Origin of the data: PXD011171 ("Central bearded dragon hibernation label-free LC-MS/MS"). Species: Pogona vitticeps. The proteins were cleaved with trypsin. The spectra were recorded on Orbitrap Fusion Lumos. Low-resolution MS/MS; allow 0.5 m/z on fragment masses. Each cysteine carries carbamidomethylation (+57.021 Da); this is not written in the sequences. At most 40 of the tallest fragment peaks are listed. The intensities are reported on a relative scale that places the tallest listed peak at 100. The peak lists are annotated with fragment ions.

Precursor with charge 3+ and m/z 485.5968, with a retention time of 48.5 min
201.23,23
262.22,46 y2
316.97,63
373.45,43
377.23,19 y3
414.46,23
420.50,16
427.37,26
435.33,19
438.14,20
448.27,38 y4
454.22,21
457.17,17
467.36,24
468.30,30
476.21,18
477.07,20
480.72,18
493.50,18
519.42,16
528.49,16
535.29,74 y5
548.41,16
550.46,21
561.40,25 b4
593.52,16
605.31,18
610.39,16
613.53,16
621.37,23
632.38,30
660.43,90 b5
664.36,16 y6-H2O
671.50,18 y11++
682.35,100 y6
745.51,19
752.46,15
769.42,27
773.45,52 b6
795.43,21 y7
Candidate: LYRQVLFSADSR (confidence 0.99)
Modifications: none
Calculated mass: 1453.7678 Da
Matched intensity: 44%
Species: Pogona vitticeps
Observed mass: 1453.769 Da